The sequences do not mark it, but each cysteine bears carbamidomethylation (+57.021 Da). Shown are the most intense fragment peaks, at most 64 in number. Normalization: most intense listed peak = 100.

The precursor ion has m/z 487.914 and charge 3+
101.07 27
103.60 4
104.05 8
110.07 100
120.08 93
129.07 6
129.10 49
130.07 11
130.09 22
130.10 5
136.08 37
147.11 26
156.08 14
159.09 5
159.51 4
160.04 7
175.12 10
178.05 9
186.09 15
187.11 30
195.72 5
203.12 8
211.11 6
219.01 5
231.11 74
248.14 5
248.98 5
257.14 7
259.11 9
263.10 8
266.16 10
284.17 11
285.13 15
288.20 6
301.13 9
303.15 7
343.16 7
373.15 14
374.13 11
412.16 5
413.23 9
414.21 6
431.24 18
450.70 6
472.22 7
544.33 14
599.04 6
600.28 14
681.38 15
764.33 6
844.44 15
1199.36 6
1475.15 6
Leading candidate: QFDVQYHIFHK (high)
Modifications: none | Calculated mass: 1460.7201 Da | Explained intensity: 68% | Cleavages seen: 6 of 10 | Protein match: Superoxide dismutase, putative (LtaPh_3027600, A0A640KMR3) | Residues: 76-86
Annotation:
110.07: immonium H
120.08: immonium F
129.10: y(1)-H2O
136.08: immonium Y
101.07: a(1)
147.11: y(1)
130.09: y(1)-NH3
431.24: y(3)
844.44: y(6)
285.13: int(FH)
681.38: y(5)
600.28: b(5)-H2O
373.15: b(3)-H2O
544.33: y(4)
374.13: b(3)-NH3
284.17: y(2)
266.16: y(2)-H2O
301.13: int(YH)
413.23: y(3)-H2O
259.11: b(2)-NH3
263.10: int(FD)
343.16: int(DVQ)
472.22: b(4)-H2O
257.14: int(FH-CO)
414.21: y(3)-NH3
450.70: b(7)-H2O++
764.33: b(6)-NH3
248.14: a(2)

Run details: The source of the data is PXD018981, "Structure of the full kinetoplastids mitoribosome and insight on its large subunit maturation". The study's record names Leishmania tarentolae and Trypanosoma cruzi cruzi. Enzymatic digestion was performed using trypsin. The spectra come from Q Exactive, and fragmentation was by HCD.